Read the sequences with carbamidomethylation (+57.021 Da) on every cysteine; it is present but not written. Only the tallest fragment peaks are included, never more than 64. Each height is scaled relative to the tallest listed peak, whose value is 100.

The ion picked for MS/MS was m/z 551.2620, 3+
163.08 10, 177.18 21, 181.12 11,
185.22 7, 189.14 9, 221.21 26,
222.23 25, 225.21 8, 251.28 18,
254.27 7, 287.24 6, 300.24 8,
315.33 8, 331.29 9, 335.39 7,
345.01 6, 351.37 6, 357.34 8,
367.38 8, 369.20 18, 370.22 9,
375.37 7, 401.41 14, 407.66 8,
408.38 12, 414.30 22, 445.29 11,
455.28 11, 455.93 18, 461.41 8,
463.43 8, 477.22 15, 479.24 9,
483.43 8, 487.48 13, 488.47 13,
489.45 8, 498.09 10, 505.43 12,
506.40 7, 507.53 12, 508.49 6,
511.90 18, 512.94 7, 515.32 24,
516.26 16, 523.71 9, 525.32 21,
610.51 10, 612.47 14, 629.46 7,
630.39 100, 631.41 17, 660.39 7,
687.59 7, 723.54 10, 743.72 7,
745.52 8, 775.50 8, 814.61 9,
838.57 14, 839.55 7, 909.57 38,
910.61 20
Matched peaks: y5 (630.39); b8 (909.57); y3 (414.30); b8 isotope (910.61); b9++ (511.90); a2 (251.28); y5 isotope (631.41); y5-H2O (612.47); b7 (838.57); b3 (408.38); b8++ (455.28); b6 (723.54); b5 (610.51); y7 (814.61); y6 (743.72); y1 (185.22); y12++ (687.59); b7 isotope (839.55)
Candidates:
  MFEMALDAISEQTR(+10.01) (almost certain)
PTMs: a heavy SILAC label on R14
Chemical formula: C63[13C]6H112N14[15N]4O24S2
Cleavages seen: 9 of 13
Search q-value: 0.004
Precursor neutral mass: 1650.764 Da
Stretches of unproven order: M1-F2, M4-A5, S10-E11, Q12-T13

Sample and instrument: In terms of species, the sample is from Saccharomyces cerevisiae. The sample: material: cells; medium: synthetic complete medium (SILAC light/heavy); time: early logarithmic phase. Cleaved with trypsin. The mass spectrometer used was LTQ Orbitrap Velos, with CID as the fragmentation method. Fragment masses are of low resolution, good to about 0.5 m/z.